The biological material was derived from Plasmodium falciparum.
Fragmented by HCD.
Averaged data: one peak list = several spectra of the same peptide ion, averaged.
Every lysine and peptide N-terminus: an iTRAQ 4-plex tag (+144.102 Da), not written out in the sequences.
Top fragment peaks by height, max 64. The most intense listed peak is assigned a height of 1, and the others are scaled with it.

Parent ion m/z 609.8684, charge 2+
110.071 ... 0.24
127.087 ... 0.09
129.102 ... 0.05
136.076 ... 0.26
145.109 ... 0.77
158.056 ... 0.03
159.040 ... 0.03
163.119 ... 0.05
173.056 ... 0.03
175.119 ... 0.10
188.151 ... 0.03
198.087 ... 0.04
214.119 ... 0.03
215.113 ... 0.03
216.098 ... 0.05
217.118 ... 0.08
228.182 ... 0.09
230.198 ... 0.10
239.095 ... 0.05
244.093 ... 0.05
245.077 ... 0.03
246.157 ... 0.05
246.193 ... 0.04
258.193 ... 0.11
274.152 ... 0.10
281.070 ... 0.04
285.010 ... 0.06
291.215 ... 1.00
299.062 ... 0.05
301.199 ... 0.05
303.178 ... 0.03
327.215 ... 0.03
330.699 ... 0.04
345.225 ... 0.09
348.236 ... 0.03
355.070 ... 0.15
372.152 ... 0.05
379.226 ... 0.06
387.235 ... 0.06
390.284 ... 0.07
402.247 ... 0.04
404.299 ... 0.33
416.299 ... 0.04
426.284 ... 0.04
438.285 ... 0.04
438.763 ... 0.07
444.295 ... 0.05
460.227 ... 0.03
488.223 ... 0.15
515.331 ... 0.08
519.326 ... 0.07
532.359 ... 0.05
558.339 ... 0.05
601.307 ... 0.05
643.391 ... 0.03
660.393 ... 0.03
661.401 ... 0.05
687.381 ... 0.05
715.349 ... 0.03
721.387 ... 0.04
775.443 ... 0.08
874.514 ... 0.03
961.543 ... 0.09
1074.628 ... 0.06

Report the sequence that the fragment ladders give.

Precursor (2+) at m/z 609.8684: neutral mass 1217.722 Da.

y ions in order from the C-terminus, measured from water plus a proton (19.018):
y1 291.215: +272.197 = K(+144.10)
y2 404.299: +113.084 = L/I
y3 532.359: +128.060 = Q
y4 661.401: +129.042 = E
y5 775.443: +114.042 = N
y6 874.514: +99.071 = V
y7 961.543: +87.029 = S
From the end of the y ladder to the whole peptide (MH+): 257.19 = L/I with the terminal +144.10

Beginning at a proton (1.007), read the b ions from the N-terminus:
b1 258.193: +257.186 = L/I with the terminal +144.10
b2 345.225: +87.032 = S
b3 444.295: +99.070 = V
b4 558.339: +114.044 = N
b5 687.381: +129.042 = E
Remainder from the last b ion to MH+ minus water: 513.34 = an unresolved gap

The matched peptide is ISVNEQLK, calculated mass 1217.722 Da. Caveat: nothing in these steps tells L from I.

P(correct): 99%
Peak assignments: whole tag at 145.11 | a1 at 230.20 | b1 at 258.19 | y1 at 291.22 | b2-H2O at 327.22 | b2 at 345.23 | internal-NEQ at 372.15 | y2 at 404.30 | a3 at 416.30 | b3-H2O at 426.28 | b3 at 444.30 | y3-NH3 at 515.33 | y3 at 532.36 | b4 at 558.34 | y4-H2O at 643.39 | y4 at 661.40 | b5 at 687.38 | y5 at 775.44 | y6 at 874.51 | y7 at 961.54